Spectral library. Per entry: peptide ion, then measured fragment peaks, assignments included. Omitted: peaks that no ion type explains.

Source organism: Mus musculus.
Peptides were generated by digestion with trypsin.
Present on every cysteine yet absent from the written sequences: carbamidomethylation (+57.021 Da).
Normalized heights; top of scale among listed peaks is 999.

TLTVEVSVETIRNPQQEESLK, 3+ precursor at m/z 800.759
101.071 | 79 Imm-Q
129.102 | 149 y1-H2O
130.086 | 76 y1-NH3
147.113 | 180 y1
173.129 | 239 internal-TV-CO
187.144 | 999 a2
201.123 | 163 internal-TV
215.139 | 380 b2
229.118 | 69 internal-VE
298.176 | 210 b3-H2O
316.186 | 138 b3
330.166 | 114 internal-TVE
347.229 | 101 y3
397.249 | 80 b4-H2O
476.275 | 62 y4
835.940 | 92 y14^2+
879.455 | 442 y15^2+
928.989 | 355 y16^2+
958.478 | 65 y8
984.508 | 92 y17-H2O^2+
993.511 | 560 y17^2+
1043.044 | 280 y18^2+
1085.059 | 54 y19-NH3^2+
1093.568 | 582 y19^2+
1228.631 | 53 y10
Certainty: confident

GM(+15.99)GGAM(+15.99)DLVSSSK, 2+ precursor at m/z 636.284
129.102 | 999 y1-H2O
130.086 | 176 y1-NH3
141.066 | 429 b2-CH4SO
147.113 | 345 y1
198.087 | 133 b3-CH4SO
205.064 | 453 b2
234.145 | 300 y2
262.085 | 143 b3
319.105 | 77 b4
321.176 | 291 y3
326.145 | 181 b5-CH4SO
408.208 | 960 y4
441.712 | 82 y8^2+
507.278 | 473 y5
604.286 | 237 prec-CH4SO^2+
620.362 | 133 y6
717.372 | 115 y7-H2O
735.386 | 406 y7
818.426 | 201 y8-CH4SO
882.420 | 255 y8
953.454 | 84 y9
1003.506 | 673 y11-CH4SO
1010.479 | 100 y10
1049.486 | 114 y11-H2O
1067.503 | 749 y11
Certainty: confident

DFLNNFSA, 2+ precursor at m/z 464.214
120.081 | 999 Imm-F
159.076 | 64 y2-H2O
177.087 | 350 y2
228.134 | 96 internal-LN
229.093 | 120 internal-NN
234.122 | 42 internal-NF-CO
235.107 | 759 a2
245.092 | 24 b2-H2O
262.119 | 50 internal-NF
263.102 | 279 b2
331.138 | 23 internal-NFS-H2O
342.176 | 68 internal-LNN
349.151 | 25 internal-NFS
376.181 | 52 b3
472.216 | 27 b4-H2O
489.245 | 50 internal-FLNN
490.227 | 48 b4
587.247 | 88 b5-NH3
604.275 | 123 b5
734.311 | 29 b6-NH3
751.334 | 38 b6
Certainty: confident

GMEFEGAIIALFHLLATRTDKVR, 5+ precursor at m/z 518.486
102.055 | 139 Imm-E
110.071 | 137 Imm-H
120.081 | 469 Imm-F
157.133 | 358 internal-AI-CO
161.074 | 403 a2
175.119 | 195 y1
185.128 | 379 internal-AI
187.071 | 56 internal-EG
189.069 | 223 b2
199.180 | 189 internal-II-CO
223.156 | 46 internal-HL-CO
227.175 | 95 internal-II
242.149 | 92 internal-GAI
249.123 | 232 internal-EF-CO
251.150 | 63 internal-HL
258.107 | 78 internal-EGA
259.108 | 118 internal-EF-H2O
277.117 | 141 internal-EF
285.134 | 121 internal-FH
298.212 | 138 internal-AII
318.113 | 98 b3
334.140 | 61 internal-FEG
398.220 | 95 internal-LFH
402.282 | 212 y3
437.261 | 458 y11^3+
469.256 | 56 internal-ALFH
473.776 | 116 y8^2+
486.284 | 350 y12^3+
523.978 | 305 y13^3+
530.316 | 399 y9^2+
547.657 | 999 y14^3+
585.352 | 536 y15^3+
586.858 | 646 y10^2+
646.876 | 61 y11-NH3^2+
651.242 | 59 b6
655.388 | 711 y11^2+
704.270 | 80 b7-H2O
722.279 | 141 b7
728.921 | 777 y12^2+
785.465 | 432 y13^2+
820.982 | 638 y14^2+
877.523 | 280 y15^2+
Certainty: confident

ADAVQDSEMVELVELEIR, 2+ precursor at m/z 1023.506
101.071 | 81 Imm-Q
143.118 | 127 internal-AV-CO
171.113 | 82 internal-AV
175.119 | 244 y1
187.071 | 231 b2
228.134 | 135 internal-VQ
230.114 | 101 a3
244.092 | 126 internal-QD
258.108 | 999 b3
286.139 | 69 internal-DAV
288.203 | 315 y2
299.170 | 68 internal-AVQ
329.181 | 269 a4
331.123 | 50 internal-QDS
343.162 | 78 internal-VQD
357.176 | 286 b4
414.201 | 67 internal-DAVQ
417.246 | 164 y3
460.164 | 70 internal-QDSE
485.238 | 60 b5
530.329 | 258 y4
600.259 | 58 b6
659.373 | 439 y5
758.442 | 263 y6
816.343 | 48 b8
871.523 | 309 y7
1000.567 | 548 y8
1099.636 | 412 y9
1230.677 | 393 y10
1359.721 | 199 y11
1446.749 | 281 y12
1544.763 | 45 y13-NH3
1561.780 | 361 y13
1562.778 | 377 y13 isotope
1672.807 | 116 y14-NH3
1689.836 | 190 y14
1690.846 | 257 y14 isotope
Certainty: confident

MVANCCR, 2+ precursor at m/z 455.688
104.053 | 218 Imm-M
112.087 | 30 Imm-R-NH3
157.110 | 17 y1-H2O
175.119 | 136 y1
203.121 | 819 a2
231.116 | 173 b2
318.123 | 37 y2-NH3
335.148 | 34 y2
478.154 | 29 y3-NH3
495.179 | 73 y3
592.194 | 40 y4-NH3
609.222 | 203 y4
663.233 | 58 y5-NH3
680.259 | 999 y5
779.326 | 213 y6
Certainty: confident